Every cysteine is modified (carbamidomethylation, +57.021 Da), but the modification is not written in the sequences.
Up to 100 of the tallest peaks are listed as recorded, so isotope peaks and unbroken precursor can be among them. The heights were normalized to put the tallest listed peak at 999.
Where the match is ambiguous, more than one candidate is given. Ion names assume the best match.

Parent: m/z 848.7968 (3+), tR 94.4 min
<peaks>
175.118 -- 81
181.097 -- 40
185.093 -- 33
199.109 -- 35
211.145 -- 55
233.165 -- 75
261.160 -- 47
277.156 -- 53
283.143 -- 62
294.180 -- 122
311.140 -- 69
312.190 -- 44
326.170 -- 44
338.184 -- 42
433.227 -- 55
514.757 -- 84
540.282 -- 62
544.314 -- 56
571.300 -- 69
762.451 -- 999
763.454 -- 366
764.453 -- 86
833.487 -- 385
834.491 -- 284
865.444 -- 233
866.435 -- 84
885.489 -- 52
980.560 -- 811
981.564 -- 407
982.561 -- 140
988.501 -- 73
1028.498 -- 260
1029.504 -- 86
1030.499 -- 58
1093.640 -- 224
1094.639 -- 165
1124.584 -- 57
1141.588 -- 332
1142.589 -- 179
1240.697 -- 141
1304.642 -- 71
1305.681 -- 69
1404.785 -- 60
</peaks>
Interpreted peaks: 175.118 is y1 +R, 338.184 is y2 +Y, 762.451 is y6, 833.487 is y7 +A, 980.560 is y8 +F, 1093.640 is y9 +L, 1240.697 is y10 +F, 326.170 is b3 +DPL, 865.444 is b8, 1028.498 is b9 +Y, 1141.588 is b10 +L, 1304.642 is b11 +Y, 1124.584 is b10-NH3, 185.093 is a2, 181.097 is int. PT-H2O, 199.109 is int. PT, 211.145 is int. PL, 233.165 is int. FL-CO, 261.160 is int. FL, 277.156 is int. YL, 283.143 is int. YF-CO, 294.180 is int. LPT-H2O, 311.140 is int. YF, 312.190 is int. LPT, 763.454 is y6 isotope, 764.453 is y6 2nd isotope, 834.491 is y7 isotope, 981.564 is y8 isotope, 982.561 is y8 2nd isotope, 1029.504 is b9 isotope, 1030.499 is b9 2nd isotope, 1094.639 is y9 isotope, 1142.589 is b10 isotope
Proposed peptide: DPLPTVNQYLYFLFAPTLIYR, confident, 99%
PTMs: none | Calculated mass: 2543.3464 Da | Intensity explained: 90% | Bond coverage: 11 of 20 | Protein: Sterol O-acyltransferase 1 (Soat1, Q61263) | Protein positions: 279-299 | Protein's organism: Mus musculus | Measured neutral mass: 2543.369 Da | Order not shown by the fragments: D1-L3, P4-Q8, P16-I19

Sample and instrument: organism=Mus musculus. EVs isolated from conditioned media of GAN-KP cells; proteins analysed by LC-MS/MS on a Q Exactive and searched against SwissProt Mus musculus. Experimental condition: strain: GAN-KP gastric cancer cells; material: extracellular vesicles from conditioned medium. enzyme=trypsin. The mass spectrometer used for acquisition was Q Exactive.